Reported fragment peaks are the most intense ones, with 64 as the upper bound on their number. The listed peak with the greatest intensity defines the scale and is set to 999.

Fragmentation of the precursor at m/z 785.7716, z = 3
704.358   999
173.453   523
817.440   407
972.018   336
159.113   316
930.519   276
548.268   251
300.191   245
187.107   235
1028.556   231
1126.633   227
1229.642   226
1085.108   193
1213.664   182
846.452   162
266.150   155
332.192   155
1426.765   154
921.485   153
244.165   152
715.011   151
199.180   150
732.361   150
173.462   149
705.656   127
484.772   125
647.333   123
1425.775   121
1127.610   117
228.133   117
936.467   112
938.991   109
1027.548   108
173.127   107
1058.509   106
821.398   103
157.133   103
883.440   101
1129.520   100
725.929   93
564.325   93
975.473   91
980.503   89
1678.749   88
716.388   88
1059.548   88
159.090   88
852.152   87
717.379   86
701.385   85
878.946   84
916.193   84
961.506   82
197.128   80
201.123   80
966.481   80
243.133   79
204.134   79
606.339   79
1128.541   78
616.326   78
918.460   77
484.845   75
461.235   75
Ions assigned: [(159.113, "a2"), (187.107, "b2"), (197.128, "int. PV"), (204.134, "y2"), (243.133, "int. EL"), (300.191, "b3"), (332.192, "y4"), (461.235, "y5"), (548.268, "y6"), (606.339, "b11-H2O++"), (647.333, "y7"), (704.358, "y8"), (817.440, "y9"), (921.485, "y18++"), (930.519, "y10"), (972.018, "y19++"), (1028.556, "y20++"), (1085.108, "y21++"), (1126.633, "y12"), (1213.664, "y13"), (1229.642, "b11"), (1425.775, "b13")]
Sequence: SVLLTAEELK[+58.0055]SPVILGVSEGAGK
Assignment confidence: about even
Measured neutral mass: 2354.293 Da

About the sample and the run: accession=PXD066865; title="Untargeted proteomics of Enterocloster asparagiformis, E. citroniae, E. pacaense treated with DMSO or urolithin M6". The sample: material: cell lysate; treatment: vehicle (DMSO); time: 4 h. Proteins were digested with trypsin. Instrument | Orbitrap Fusion.